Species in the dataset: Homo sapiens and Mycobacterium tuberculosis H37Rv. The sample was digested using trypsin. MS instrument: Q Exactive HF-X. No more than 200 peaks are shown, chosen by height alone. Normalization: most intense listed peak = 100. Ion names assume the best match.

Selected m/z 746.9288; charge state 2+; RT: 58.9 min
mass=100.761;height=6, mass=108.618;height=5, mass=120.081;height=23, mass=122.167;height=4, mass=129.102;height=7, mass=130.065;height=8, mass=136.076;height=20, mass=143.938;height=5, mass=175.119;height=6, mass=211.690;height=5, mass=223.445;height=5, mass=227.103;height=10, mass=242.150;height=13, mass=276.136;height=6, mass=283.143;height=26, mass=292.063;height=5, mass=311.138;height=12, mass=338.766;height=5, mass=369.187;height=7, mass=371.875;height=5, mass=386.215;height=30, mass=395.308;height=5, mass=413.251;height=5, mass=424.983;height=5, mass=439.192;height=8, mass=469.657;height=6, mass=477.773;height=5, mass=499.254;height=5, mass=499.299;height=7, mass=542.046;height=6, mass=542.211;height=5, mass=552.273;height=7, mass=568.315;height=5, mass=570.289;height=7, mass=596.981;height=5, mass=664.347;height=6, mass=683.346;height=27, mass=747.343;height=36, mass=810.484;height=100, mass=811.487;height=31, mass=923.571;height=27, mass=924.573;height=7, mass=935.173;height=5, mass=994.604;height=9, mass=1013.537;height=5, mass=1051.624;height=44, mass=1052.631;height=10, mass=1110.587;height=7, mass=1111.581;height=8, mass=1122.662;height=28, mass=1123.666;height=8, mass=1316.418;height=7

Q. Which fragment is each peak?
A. {"810.484": "y8", "1051.624": "y11", "811.487": "y8 isotope", "386.215": "y4", "1122.662": "y12", "923.571": "y9", "242.150": "b3", "1052.631": "y11 isotope", "994.604": "y10", "1123.666": "y12 isotope", "369.187": "y4-NH3", "552.273": "b7-H2O", "570.289": "b7", "499.299": "y5", "924.573": "y9 isotope", "175.119": "y1", "499.254": "b6"}

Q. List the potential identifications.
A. GALEAGALPTLLPGGR 0.99

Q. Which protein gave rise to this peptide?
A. NADH-quinone oxidoreductase subunit G (nuoG, P9WIV9, Mycobacterium tuberculosis), residues 511 to 526.

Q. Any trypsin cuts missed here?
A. Missed cleavages: none.